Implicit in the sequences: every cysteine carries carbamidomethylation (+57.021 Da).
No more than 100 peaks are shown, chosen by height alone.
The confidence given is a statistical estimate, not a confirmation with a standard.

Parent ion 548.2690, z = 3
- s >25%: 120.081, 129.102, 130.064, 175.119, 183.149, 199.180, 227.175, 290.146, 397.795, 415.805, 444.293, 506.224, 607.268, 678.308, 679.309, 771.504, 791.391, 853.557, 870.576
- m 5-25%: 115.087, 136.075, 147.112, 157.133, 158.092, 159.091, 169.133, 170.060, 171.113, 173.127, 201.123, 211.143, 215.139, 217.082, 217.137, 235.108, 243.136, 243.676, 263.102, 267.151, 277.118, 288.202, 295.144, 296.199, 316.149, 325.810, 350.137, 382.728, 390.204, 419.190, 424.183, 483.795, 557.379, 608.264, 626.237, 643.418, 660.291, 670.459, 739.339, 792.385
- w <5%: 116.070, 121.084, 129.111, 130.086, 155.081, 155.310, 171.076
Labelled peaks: y(1) +R (175.12); y(2) +D (290.15); y(3) +E (419.19); y(4) +S (506.22); y(5) +T (607.27); y(6) +A (678.31); y(7) +L (791.39); b(2) +LS (201.12); b(3) +D (316.15); b(6) +FFE (739.34); y(1)-NH3 (158.09); y(6)-H2O (660.29); a(2) (173.13); EI-CO internal (215.14); SE internal (217.08); DF-CO internal (235.11); EI internal (243.14); DF internal (263.10); FF-CO internal (267.15); FE internal (277.12); FF internal (295.14); SDF internal (350.14); FEI internal (390.20); F immonium (120.08); F immonium isotope (121.08); y(6) isotope (679.31)
Suggested sequence: LSDFFEILATSEDR [99%]
Modifications: none
Matched intensity: 48%
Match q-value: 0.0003
Observed mass: 1641.785 Da
Order taken from the database: L1-S2, F4-E6
Further peaks fit a co-eluting peptide: ILVTLLGVLR/2 at m/z 548.88, with b(2) (227.18); y(2) (288.20); y(4) (444.29); y(5) (557.38); y(6) (670.46); y(8) (870.58)

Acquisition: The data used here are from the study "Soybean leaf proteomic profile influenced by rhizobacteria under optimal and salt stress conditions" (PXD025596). Source species: Glycine max. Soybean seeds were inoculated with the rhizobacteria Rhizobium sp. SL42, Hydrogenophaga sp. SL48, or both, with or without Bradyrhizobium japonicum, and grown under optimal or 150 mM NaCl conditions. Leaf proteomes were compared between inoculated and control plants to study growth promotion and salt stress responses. Conditions of this sample: material: leaf; setting: growth chamber, vermiculite; time: 28 days after planting. Protease used: trypsin. Instrument used: Q Exactive HF.